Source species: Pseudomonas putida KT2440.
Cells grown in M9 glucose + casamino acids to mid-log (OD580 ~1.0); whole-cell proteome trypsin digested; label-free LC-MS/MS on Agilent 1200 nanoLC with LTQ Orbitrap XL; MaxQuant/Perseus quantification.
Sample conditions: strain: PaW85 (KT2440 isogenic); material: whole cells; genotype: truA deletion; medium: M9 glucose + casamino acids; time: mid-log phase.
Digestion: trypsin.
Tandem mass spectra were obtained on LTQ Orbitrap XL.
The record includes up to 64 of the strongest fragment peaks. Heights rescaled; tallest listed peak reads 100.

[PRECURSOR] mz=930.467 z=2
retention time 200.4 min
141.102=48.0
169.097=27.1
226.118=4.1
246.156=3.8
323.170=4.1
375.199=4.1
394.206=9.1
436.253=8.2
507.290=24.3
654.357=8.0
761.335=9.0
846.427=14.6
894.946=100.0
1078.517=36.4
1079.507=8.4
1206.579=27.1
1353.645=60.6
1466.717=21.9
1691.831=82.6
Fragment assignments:
- y2, 246.156
- y3, 375.199
- y7, 761.335
- y10, 1078.517
- y11, 1206.579
- y12, 1353.645
- y13, 1466.717
- y15, 1691.831
- y15++, 846.427
- y16++, 894.946
- b2, 169.097
- b4, 394.206
- b5, 507.290
- b6, 654.357
- a2, 141.102
- internal PQ, 226.118
- internal PPQ, 323.170
- internal PPQL, 436.253
Peptide: APPQLFQFGLAAEDEAR
Match probability: 99%
Mods: none
Calculated monoisotopic mass: 1858.9214 Da
Bond coverage: 9 of 16
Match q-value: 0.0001
Taxon: Pseudomonas putida